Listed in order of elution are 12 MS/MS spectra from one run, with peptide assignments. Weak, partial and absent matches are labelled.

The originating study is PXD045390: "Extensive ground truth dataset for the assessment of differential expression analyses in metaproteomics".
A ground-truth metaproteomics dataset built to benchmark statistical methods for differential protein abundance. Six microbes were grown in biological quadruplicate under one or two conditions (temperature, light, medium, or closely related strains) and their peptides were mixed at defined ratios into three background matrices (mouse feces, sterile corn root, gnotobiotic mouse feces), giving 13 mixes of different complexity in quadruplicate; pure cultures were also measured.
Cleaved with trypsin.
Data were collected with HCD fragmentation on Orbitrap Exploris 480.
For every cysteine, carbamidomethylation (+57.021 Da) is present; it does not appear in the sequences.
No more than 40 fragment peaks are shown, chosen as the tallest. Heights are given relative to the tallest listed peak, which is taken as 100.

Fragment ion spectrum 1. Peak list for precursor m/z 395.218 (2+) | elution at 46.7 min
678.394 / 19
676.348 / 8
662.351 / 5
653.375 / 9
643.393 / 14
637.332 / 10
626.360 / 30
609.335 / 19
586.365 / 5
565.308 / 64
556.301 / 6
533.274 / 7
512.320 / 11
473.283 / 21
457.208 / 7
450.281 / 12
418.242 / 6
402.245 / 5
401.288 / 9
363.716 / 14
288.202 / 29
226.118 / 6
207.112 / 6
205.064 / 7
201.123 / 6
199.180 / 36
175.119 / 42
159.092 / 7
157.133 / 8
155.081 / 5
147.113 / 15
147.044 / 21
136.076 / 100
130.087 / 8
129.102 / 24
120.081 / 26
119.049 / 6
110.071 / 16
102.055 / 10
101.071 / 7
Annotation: [(155.081, "b2"), (175.119, "y1"), (288.202, "y2"), (401.288, "y3")]
Candidate sequences:
1) GPSM[Oxidation]LIR (confidence 50%)
Measured neutral mass: 788.421 Da

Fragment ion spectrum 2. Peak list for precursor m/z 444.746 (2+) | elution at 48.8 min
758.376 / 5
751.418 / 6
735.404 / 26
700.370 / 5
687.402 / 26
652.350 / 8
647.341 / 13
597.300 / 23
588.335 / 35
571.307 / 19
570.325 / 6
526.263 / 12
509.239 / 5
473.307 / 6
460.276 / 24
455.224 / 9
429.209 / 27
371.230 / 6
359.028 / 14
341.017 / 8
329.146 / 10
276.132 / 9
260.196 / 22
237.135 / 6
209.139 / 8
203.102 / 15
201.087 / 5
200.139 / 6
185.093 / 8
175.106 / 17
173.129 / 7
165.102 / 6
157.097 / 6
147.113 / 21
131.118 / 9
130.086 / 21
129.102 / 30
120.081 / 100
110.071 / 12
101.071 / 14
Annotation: [(129.102, "y1-H2O"), (130.086, "y1-NH3"), (147.113, "y1"), (260.196, "y2"), (371.230, "y3-H2O"), (429.209, "b4"), (460.276, "y4")]
Candidate sequences:
1) PMTVAELK (confidence 50%)
2) INSNAEIK (confidence 10%)
More than one sequence is compatible with the scan.
Measured neutral mass: 887.477 Da

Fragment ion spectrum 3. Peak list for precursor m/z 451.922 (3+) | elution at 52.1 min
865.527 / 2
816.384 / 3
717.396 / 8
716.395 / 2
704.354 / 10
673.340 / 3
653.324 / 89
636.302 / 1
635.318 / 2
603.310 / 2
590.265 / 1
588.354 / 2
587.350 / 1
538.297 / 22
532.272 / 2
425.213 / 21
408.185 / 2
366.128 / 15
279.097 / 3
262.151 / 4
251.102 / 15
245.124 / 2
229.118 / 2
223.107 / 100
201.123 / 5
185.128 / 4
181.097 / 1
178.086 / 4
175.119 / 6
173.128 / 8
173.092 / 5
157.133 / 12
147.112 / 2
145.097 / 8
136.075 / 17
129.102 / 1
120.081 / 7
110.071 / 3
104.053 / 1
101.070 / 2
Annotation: [(101.070, "imm. Q"), (110.071, "imm. H"), (145.097, "a2"), (173.092, "b2"), (175.119, "y1"), (532.272, "b10-NH3^2"), (865.527, "y7")]
Candidate sequences:
1) TASTQHELVLVR (confidence 40%)
Measured neutral mass: 1352.744 Da

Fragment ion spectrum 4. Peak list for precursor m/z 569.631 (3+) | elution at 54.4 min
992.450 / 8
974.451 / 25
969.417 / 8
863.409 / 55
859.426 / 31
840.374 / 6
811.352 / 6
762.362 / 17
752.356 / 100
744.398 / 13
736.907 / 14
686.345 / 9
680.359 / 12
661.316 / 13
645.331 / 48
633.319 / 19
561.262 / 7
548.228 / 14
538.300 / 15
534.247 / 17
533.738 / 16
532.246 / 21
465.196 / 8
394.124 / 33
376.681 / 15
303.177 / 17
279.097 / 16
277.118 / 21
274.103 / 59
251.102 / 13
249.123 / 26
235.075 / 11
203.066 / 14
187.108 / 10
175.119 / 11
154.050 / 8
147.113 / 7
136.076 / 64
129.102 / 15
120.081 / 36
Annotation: no ion series assigned
Candidate sequences: no peptide assigned
Measured neutral mass: 1705.871 Da
Some peaks fit a peptide that may have been co-isolated: YDDVLNDQR/2 at m/z 569.26, with y1 175.119, b2 279.097, y2 303.177, b3 394.124, y4 532.246, y5 645.331, y6 744.398, y7 859.426, y8 974.451

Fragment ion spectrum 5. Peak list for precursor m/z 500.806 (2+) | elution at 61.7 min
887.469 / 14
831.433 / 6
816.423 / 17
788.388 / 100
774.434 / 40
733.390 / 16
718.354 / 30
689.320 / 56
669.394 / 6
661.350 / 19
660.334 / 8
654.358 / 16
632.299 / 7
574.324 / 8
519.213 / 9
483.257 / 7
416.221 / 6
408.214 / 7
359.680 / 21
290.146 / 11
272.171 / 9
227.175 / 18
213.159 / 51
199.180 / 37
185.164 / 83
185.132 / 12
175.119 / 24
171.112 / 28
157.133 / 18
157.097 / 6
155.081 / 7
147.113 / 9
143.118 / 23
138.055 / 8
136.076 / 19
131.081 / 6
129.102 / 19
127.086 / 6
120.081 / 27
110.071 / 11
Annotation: [(129.102, "y1-H2O"), (147.113, "y1"), (199.180, "a2"), (227.175, "b2"), (574.324, "y5"), (661.350, "y6"), (774.434, "y7")]
Candidate sequences:
1) IILSAVQEK (confidence 80%)
Measured neutral mass: 999.597 Da
Probable co-eluting peptide: IVVGLNDDR/2 at m/z 500.77, with y1 175.119, b2 213.159, y2 290.146, y4 519.213, y5 632.299, y6 689.320, y7 788.388

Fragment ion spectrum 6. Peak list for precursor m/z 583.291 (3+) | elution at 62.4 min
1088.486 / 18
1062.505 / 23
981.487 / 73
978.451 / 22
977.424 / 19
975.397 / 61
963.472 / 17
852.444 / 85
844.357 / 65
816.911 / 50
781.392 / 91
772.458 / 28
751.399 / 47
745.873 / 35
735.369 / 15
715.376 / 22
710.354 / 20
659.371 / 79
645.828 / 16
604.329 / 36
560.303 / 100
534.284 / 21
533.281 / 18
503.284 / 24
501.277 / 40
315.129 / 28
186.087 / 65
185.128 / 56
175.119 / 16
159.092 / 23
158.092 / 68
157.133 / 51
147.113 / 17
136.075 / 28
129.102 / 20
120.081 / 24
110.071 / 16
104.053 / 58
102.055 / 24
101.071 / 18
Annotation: no ion series assigned
Candidate sequences: no reliable match
Measured neutral mass: 1746.851 Da

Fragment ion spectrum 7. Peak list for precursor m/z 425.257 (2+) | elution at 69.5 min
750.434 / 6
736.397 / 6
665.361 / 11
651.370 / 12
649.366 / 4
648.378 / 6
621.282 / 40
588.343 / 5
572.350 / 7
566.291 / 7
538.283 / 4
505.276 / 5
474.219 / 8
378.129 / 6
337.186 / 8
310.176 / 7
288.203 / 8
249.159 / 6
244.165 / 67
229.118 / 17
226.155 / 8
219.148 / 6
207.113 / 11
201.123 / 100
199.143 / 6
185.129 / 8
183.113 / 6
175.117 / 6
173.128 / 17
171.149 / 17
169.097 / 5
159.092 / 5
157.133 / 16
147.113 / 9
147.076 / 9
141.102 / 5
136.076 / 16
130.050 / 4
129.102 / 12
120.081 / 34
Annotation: [(129.102, "y1-H2O"), (136.076, "imm. Y"), (147.113, "y1"), (171.149, "a2"), (199.143, "b2"), (310.176, "y2"), (538.283, "y4"), (651.370, "y5"), (750.434, "y6")]
Candidate sequences:
1) VVILDYK (confidence 85%)
Monoisotopic mass: 848.5008 Da
Matched intensity: 17%
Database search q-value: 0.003
Measured neutral mass: 848.499 Da

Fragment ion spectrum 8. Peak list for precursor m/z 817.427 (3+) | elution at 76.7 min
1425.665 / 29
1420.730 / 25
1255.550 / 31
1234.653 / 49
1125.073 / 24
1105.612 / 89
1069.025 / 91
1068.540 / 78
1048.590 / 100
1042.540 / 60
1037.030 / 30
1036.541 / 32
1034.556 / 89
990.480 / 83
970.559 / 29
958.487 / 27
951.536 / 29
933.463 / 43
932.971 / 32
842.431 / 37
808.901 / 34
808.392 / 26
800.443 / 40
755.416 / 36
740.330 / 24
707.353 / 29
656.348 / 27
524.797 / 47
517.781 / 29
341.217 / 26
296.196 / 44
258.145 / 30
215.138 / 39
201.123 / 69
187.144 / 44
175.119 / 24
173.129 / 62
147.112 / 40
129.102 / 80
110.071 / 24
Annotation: no ion series assigned
Candidate sequences: no confident match
Measured neutral mass: 2449.259 Da
Some peaks fit a peptide that may have been co-isolated: TLGEEGPPVVNVNGPR/2 at m/z 817.93, with y1 175.119, b2 215.138, y6 656.348, y7 755.416, y9 951.536, y10 1048.590, y11 1105.612, y12 1234.653

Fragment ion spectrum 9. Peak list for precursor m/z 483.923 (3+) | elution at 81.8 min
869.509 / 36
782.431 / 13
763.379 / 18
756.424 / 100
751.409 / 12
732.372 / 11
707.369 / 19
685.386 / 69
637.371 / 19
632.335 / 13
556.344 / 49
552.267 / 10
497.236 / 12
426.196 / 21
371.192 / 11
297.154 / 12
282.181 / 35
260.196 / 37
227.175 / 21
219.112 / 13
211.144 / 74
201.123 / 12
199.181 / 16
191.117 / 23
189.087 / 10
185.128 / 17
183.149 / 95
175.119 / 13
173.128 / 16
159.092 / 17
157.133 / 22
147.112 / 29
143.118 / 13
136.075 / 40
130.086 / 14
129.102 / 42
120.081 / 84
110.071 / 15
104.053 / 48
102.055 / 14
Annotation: [(102.055, "imm. E"), (104.053, "imm. M"), (120.081, "imm. F"), (129.102, "y1-H2O"), (130.086, "y1-NH3"), (147.112, "y1"), (260.196, "y2"), (297.154, "int. PAQ"), (556.344, "y5"), (632.335, "b6"), (763.379, "b7")]
Candidate sequences:
1) FKGLGEMMPAQLK (confidence 90%)
Monoisotopic mass: 1448.7520 Da
Matched intensity: 31%
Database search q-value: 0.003
Measured neutral mass: 1448.747 Da

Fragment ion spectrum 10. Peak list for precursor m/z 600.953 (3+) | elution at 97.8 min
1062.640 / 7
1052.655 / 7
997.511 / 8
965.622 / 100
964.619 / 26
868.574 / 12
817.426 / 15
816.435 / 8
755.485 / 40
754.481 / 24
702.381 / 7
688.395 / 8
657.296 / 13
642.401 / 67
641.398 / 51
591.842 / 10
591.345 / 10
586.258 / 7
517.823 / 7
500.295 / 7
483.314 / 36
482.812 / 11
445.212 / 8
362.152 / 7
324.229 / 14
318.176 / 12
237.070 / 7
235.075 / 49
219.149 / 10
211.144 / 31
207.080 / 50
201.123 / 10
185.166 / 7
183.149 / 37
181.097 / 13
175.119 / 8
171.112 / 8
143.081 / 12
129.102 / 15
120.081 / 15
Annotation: no ion series assigned
Candidate sequences: no reliable match
Measured neutral mass: 1799.837 Da
Some peaks fit a peptide that may have been co-isolated: M[Oxidation]SPILPLIGGGK/2 at m/z 599.85, with b2 235.075, y4 318.176, b4 445.212, y7 641.398, y8 754.481, y10 964.619

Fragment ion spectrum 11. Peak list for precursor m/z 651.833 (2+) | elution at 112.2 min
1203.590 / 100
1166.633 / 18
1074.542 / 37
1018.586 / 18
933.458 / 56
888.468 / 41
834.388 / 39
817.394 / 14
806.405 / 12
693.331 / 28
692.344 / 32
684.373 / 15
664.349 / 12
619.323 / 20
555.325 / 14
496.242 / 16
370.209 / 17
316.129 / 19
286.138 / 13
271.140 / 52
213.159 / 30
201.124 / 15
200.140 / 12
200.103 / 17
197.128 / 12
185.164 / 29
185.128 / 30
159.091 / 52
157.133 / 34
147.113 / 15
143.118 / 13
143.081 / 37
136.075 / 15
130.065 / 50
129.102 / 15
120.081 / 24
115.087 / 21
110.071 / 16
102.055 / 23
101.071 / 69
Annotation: no ion series assigned
Candidate sequences: unassigned
Measured neutral mass: 1301.651 Da

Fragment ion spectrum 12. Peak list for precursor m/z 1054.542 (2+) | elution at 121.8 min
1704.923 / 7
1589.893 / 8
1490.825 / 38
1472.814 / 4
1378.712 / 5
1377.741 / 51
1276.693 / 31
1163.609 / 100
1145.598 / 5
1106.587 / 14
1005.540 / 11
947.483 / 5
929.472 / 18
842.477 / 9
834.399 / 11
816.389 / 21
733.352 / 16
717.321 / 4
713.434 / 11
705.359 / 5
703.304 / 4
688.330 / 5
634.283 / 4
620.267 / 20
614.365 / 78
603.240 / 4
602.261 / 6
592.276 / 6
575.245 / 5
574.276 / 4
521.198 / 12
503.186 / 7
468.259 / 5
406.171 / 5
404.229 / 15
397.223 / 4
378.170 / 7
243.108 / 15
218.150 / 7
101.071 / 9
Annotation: no ion series assigned
Candidate sequences: none found
Measured neutral mass: 2107.069 Da